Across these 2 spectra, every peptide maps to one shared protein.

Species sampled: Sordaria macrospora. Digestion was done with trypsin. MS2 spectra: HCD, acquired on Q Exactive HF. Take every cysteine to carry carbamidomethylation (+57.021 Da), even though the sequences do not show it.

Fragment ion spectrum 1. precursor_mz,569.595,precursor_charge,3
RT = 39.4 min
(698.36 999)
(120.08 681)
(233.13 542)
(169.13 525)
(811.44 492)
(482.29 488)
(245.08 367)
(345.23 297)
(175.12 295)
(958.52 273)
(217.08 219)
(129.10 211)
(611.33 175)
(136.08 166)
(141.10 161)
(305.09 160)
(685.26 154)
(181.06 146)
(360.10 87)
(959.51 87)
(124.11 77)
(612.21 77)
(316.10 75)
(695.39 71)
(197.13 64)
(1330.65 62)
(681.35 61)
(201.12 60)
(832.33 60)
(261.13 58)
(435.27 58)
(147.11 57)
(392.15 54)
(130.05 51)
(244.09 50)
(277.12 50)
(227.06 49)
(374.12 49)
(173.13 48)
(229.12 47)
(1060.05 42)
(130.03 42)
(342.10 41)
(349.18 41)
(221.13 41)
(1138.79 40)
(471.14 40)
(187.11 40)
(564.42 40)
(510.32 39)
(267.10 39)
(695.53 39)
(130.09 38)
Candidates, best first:
* M[+15.9949]LDEDEFLSEHGIR [very strong]
Peak annotations: 698.36 (y6+); 120.08 (Imm-F); 233.13 (a2+); 811.44 (y7+); 482.29 (y4+); 245.08 (int(DE)); 345.23 (y3+); 175.12 (y1+); 958.52 (y8+); 217.08 (int(SE)); 611.33 (y5+); 685.26 (b6-CH4SO+); 360.10 (int(DED)); 197.13 (b2-CH4SO+); 201.12 (int(LS)); 832.33 (b7-CH4SO+); 261.13 (b2+); 392.15 (int(DEF)); 277.12 (int(EF)); 227.06 (int(DE-H2O)); 374.12 (int(EDE)); 173.13 (int(LS-CO)); 229.12 (int(LD)); 342.10 (int(DED-H2O))

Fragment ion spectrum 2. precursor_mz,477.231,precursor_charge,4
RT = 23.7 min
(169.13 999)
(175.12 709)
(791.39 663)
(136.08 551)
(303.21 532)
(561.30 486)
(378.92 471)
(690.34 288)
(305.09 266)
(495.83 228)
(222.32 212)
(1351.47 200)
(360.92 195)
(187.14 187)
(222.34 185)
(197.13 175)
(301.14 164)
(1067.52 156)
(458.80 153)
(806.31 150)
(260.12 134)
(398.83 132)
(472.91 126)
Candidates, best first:
* PVFDNHEYLTEEEKR [very strong]
Peak annotations: 169.13 (a2+); 175.12 (y1+); 791.39 (y6+); 136.08 (Imm-Y); 303.21 (y2+); 561.30 (y4+); 690.34 (y5+); 197.13 (b2+); 1067.52 (y8+)

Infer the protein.
Mannosyl-oligosaccharide glucosidase (SMACR_02453, A0A8S8ZVH8).

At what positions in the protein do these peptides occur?
PVFDNHEYLTEEEKR (2-16), MLDEDEFLSEHGIR (734-747).

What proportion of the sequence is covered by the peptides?
Out of 1047 residues, 29; that is 3%.